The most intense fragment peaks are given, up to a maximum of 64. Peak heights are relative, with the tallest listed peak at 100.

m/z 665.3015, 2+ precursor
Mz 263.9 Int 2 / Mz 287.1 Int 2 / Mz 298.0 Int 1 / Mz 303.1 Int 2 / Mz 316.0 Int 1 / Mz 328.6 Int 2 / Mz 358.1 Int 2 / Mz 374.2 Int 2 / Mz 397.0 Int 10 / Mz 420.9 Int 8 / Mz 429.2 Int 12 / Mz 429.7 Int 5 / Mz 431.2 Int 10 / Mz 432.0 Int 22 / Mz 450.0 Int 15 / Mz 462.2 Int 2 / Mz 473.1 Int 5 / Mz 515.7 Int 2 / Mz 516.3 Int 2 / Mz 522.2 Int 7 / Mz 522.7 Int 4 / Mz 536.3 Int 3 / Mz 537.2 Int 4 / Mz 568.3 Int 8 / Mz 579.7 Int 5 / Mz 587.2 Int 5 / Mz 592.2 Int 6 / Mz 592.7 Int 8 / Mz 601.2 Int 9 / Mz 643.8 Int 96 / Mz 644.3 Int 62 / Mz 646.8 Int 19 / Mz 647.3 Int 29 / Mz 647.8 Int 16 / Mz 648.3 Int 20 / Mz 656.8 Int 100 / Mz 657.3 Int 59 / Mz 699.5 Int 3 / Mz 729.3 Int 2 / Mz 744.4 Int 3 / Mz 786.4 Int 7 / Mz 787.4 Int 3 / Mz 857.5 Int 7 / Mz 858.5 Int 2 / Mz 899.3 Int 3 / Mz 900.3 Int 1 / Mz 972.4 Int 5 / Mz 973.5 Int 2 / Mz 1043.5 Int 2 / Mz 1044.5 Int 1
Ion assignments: 303.1: y2 +RK; 374.2: y3 +A; 431.2: y4 +G; 568.3: y5 +H; 699.5: y6 +M; 786.4: y7 +S; 857.5: y8 +A; 429.2: y8++; 972.4: y9 +D; 522.2: y10++ +A; 287.1: b2 +(+43.01)-NE; 473.1: b4 +AD; 899.3: b8; 744.4: b7-H2O; 516.3: a5; 657.3: precursor-NH3++; 787.4: y7 iso1; 858.5: y8 iso1; 900.3: b8 iso1; 973.5: y9 iso1
Shortlist:
#1 (+43.01)-NEADASMHGARK, strong
Modified residues: carbamylation on the N-terminus; Precursor mass error: -0.5 ppm; Intensity explained: 24%; Bonds covered: 9 of 11; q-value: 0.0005; Organism: Acidithiobacillus caldus; Neutral mass: 1328.588 Da

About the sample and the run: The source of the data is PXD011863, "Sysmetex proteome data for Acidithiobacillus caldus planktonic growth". Derived from Acidithiobacillus caldus. Conditions of this sample: material: planktonic cells. Protease used: trypsin. Data were collected on LTQ Orbitrap Elite. Expect fragment mass errors of up to 0.5 m/z.